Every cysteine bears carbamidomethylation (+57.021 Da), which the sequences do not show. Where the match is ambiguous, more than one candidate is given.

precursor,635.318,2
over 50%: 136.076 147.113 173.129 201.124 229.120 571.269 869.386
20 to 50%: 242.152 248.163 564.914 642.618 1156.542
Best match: LSSIDDIYDTK [99%]
Mods: none | Formula: C55H88N12O22
Ions assigned: b2 at 201.124 | ID internal at 229.120 | y7 at 869.386 | imm Y at 136.076 | y1 at 147.113 | a2 at 173.129 | y10 at 1156.542 | y2 at 248.163

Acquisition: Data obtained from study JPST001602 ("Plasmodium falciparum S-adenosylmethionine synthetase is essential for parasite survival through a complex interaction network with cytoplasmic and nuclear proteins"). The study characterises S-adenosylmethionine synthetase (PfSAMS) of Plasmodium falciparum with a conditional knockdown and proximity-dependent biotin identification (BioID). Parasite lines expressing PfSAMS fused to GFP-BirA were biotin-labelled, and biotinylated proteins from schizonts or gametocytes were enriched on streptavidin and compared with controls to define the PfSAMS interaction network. Experimental condition: organism: Plasmodium falciparum; strain: NF54; extract: streptavidin pull-down of biotinylated proteins; method: nanoLC-MS/MS Orbitrap Exploris 480 DDA positive mode. The digesting enzyme was trypsin. Precursors were fragmented using HCD.